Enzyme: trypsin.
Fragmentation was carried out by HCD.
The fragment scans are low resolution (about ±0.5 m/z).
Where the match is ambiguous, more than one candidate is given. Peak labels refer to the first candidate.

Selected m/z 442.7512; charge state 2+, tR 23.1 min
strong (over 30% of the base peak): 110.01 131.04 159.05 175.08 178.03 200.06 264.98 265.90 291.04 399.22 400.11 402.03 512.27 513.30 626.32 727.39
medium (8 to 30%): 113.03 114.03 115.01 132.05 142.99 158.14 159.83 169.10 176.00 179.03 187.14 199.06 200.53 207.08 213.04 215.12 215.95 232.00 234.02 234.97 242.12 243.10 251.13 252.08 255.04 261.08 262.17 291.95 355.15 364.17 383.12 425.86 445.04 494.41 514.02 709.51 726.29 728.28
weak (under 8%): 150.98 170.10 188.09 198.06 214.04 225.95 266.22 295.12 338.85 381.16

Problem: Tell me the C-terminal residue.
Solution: Arginine (R).

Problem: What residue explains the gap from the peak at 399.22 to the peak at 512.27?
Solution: The gap amounts to 113.05; the matching residue is leucine or isoleucine (L/I) at residue mass 113.08.

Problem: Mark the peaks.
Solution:
175.08 y(1) +R
262.17 y(2) +S
399.22 y(3) +H
512.27 y(4) +I
726.29 y(6) +TL
159.05 b(2) +SA
381.16 y(3)-H2O
242.12 b(3)-H2O
355.15 b(4)-H2O
131.04 a(2)
110.01 immonium H

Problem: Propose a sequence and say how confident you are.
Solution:
1) SATLIHSR	0.99

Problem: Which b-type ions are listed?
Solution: b2.